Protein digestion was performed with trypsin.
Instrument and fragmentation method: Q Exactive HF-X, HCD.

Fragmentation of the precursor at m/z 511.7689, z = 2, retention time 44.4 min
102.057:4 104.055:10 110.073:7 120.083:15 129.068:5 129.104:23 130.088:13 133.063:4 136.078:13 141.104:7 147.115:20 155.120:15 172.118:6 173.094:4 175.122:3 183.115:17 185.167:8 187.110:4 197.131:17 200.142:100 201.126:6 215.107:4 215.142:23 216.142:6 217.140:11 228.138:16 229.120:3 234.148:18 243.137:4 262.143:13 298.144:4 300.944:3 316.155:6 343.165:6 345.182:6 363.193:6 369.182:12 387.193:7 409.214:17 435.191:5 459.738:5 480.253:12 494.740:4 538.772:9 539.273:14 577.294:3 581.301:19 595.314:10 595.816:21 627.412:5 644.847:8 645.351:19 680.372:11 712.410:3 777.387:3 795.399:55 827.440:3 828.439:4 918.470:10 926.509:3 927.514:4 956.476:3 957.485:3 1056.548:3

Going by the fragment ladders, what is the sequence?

From precursor m/z 511.7689 and charge 2+, the neutral mass comes to 1021.523 Da.

y ladder, read from the C-terminal end, beginning with water plus a proton (19.018):
y1 147.115: +128.097 = K
y2 262.143: +115.028 = D
y3 409.214: +147.071 = F
y4 480.253: +71.039 = A
y5 581.301: +101.048 = T
y6 680.372: +99.071 = V
y7 795.399: +115.027 = D
Whole peptide (MH+) minus the last y ion: 227.13 = tentatively A + R, or L/I + N, or Q + V, order unknown

b ladder, read from the N-terminal end, beginning with a proton (1.007):
b2 228.138: +227.131 = tentatively A + R, or L/I + N, or Q + V, order unknown
b3 343.165: +115.027 = D

That gives <gap 227.131>DVTAFDK; these steps do not settle the rest.

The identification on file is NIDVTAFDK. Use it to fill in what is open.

Gap 227.131 -> NI (227.127)
Calculated mass 1021.508 Da; observed 1021.523 Da.

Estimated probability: 99%
Peak labels:
| m/z | ion |
|---|---|
| 120.08 | imm(F) |
| 129.10 | y1-H2O |
| 130.09 | y1-NH3 |
| 147.12 | y1 |
| 173.09 | TA internal |
| 183.12 | VT-H2O internal |
| 187.11 | DV-CO internal |
| 200.14 | a2 |
| 201.13 | VT internal |
| 215.11 | DV internal |
| 228.14 | b2 |
| 229.12 | ID internal |
| 262.14 | y2 |
| 298.14 | DVT-H2O internal |
| 316.16 | DVT internal |
| 343.17 | b3 |
| 387.19 | DVTA internal |
| 409.21 | y3 |
| 435.19 | TAFD internal |
| 480.25 | y4 |
| 581.30 | y5 |
| 680.37 | y6 |
| 777.39 | y7-H2O |
| 795.40 | y7 |